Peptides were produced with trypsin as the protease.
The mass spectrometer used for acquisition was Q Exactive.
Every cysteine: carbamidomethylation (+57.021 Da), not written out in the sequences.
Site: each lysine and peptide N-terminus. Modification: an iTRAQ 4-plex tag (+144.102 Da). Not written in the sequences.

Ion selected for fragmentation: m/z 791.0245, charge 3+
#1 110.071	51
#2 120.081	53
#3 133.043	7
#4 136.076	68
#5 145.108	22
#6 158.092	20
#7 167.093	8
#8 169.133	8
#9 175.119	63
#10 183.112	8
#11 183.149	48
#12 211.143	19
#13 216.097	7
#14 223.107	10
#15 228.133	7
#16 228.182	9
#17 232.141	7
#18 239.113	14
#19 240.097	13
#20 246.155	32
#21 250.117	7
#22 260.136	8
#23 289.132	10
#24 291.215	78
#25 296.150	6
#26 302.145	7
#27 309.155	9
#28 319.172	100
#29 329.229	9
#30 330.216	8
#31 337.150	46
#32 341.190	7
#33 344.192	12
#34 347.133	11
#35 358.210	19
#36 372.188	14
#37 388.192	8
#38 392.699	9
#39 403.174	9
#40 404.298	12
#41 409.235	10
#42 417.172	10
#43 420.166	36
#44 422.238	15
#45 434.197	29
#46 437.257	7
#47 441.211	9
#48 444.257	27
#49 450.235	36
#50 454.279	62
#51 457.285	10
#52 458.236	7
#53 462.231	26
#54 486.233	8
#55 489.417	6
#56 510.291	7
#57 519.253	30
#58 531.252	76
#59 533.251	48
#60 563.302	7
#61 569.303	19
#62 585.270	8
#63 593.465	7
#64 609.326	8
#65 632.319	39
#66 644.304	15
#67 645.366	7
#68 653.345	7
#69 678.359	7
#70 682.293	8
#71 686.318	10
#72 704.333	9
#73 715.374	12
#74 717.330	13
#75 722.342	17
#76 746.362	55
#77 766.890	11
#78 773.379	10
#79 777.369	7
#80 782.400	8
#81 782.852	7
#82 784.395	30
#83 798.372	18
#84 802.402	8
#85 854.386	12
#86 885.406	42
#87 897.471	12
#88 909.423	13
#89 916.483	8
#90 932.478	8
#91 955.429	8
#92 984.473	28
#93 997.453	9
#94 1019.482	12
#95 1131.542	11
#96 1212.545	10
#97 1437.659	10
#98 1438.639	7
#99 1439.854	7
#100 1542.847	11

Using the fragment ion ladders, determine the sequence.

The neutral mass is 2370.052 Da for the 3+ precursor at m/z 791.0245.

From a start of water plus a proton (19.018), the y ions read from the C-terminal end:
y1 175.119: +156.101 = R
y2 232.141: +57.022 = G
y3 319.172: +87.031 = S
y4 434.197: +115.025 = perhaps D
y5 531.252: +97.055 = P
y6 717.330: +186.078 = W
y7 854.386: +137.056 = H
y8 955.429: +101.043 = T
y? 1212.545: +257.116 = possibly A + W, or E + Q (order not shown)
Between the last y ion and the whole peptide (MH+): 1158.51 = an unresolved gap

In the b series, reading runs from the N-terminus and begins at a proton (1.007):
b2 420.166: +419.159 = possibly C(+57.02) + D, after taking off the terminal +144.10 (order not shown)
b3 533.251: +113.085 = L/I
b4 632.319: +99.068 = V
b5 746.362: +114.043 = N
b6 909.423: +163.061 = Y

Between the cleavages of b 909.423 and y 1212.545, by the precursor mass: 250.10 = possibly S + Y (order not shown)

Together the steps give [gap 419.159]LVNY[gap 250.10][gap 257.116]THWP[gap 115.025]SGR, with each open stretch written as its mass. L stands for leucine or isoleucine, which have the same mass.

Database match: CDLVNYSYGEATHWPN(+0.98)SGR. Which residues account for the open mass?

(+144.10)-C(+57.02)D accounts for the 419.159 gap (calc. 419.160).
SY accounts for the 250.10 gap (calc. 250.095).
GEA accounts for the 257.116 gap (calc. 257.101).
N(+0.98) accounts for the 115.025 gap (calc. 115.027).
Whole peptide: calculated 2370.046 Da, measured 2370.052.

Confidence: 99%
Matched peaks:
y1 +R: 175.119
y2 +G: 232.141
y3 +S: 319.172
y4 +N(+0.98): 434.197
y5 +P: 531.252
y6 +W: 717.330
y7 +H: 854.386
y8 +T: 955.429
y11 +GEA: 1212.545
b2 +CD: 420.166
b3 +L: 533.251
b4 +V: 632.319
b5 +N: 746.362
b6 +Y: 909.423
y1-NH3: 158.092
y3-NH3: 302.145
y4-NH3: 417.172
immonium H: 110.071
immonium C(cam): 133.043
immonium Y: 136.076
whole tag: 145.108